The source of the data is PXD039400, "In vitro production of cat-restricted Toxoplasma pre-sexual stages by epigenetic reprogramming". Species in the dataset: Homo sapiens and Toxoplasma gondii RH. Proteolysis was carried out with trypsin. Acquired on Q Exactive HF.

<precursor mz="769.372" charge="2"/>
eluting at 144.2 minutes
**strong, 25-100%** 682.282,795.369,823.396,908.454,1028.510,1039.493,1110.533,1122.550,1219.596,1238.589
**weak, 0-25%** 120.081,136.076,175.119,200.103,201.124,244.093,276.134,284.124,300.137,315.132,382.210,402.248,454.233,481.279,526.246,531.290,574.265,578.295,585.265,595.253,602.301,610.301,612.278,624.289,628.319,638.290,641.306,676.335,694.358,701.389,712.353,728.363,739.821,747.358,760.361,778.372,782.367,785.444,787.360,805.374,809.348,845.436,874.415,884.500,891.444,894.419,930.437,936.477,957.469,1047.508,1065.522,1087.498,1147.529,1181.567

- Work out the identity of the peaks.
  y10+ (1110.533), y9+ (1039.493), y8+ (908.454), y7+ (795.369), y12+ (1238.589), y6+ (682.282), y11+ (1181.567), y5+ (595.253), p-H2O++ (760.361), y1+ (175.119), int(LS) (201.124), int(GAA) (200.103), int(GEG) (244.093), int(GEGA) (315.132), b7-H2O+ (612.278)

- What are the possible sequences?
  #1 IGEGAAMLLSSSMDR, probability 99%

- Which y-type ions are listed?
  y1, y5, y6, y7, y8, y9, y10, y11 and y12.

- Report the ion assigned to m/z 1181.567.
  The signal at m/z 1181.567 is annotated y11+: the last 11 residues (AAMLLSSSMDR), charge 1+.

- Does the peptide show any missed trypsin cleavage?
  No, none.

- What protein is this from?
  Pre-mRNA-processing factor 19 (BN1205_011390, B9PV36, Toxoplasma gondii), residues 488 to 502.